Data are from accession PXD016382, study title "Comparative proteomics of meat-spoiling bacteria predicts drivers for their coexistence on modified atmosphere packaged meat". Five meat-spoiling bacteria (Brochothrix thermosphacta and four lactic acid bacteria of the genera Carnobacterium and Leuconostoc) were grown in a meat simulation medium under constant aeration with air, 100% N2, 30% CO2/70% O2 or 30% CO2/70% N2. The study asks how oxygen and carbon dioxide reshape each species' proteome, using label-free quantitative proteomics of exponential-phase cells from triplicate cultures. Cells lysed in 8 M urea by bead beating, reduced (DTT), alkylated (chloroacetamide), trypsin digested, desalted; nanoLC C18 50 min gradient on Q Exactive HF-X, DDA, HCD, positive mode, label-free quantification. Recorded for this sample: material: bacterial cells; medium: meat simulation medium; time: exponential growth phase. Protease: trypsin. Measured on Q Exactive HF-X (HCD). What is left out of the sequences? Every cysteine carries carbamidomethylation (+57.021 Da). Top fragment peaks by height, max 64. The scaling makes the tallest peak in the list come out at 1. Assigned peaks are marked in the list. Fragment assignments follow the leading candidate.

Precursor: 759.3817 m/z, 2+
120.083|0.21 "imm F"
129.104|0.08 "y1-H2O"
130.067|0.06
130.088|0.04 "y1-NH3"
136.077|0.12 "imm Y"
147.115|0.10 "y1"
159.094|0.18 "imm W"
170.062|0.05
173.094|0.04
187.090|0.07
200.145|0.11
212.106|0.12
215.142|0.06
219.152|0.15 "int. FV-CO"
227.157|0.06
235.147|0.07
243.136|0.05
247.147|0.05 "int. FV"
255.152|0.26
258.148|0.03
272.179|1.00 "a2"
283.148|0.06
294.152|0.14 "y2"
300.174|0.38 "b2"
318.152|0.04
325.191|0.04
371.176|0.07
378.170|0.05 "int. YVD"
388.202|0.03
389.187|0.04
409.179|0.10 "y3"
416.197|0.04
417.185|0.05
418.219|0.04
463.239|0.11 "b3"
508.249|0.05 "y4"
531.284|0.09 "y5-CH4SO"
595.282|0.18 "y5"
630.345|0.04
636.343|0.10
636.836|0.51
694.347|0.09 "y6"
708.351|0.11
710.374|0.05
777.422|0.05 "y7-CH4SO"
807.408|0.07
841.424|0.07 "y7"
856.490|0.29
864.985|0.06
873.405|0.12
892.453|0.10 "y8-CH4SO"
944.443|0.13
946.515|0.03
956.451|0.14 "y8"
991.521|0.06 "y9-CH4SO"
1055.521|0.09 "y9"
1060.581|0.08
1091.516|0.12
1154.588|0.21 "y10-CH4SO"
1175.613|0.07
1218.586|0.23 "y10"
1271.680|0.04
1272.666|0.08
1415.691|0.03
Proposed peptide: WIYVDFVSVDM[Oxidation]K
Confidence in the match: 99%
Elemental formula: C72H104N14O20S
Precursor mass error: +14.3 ppm
Bonds covered: 10 of 11
Protein match: Large ribosomal subunit protein bL25 (rplY, A0AAW9JXA6)
Location: 86-97
Measured neutral mass: 1516.749 Da
Residues the ladder does not order: W1-I2
Probable co-eluting peptide: LSFM[Oxidation]GLPTPNIFAGGENFHGR (3+, m/z 760.05): y8 873.405, y9 944.443, y10 1091.516, y13 1415.691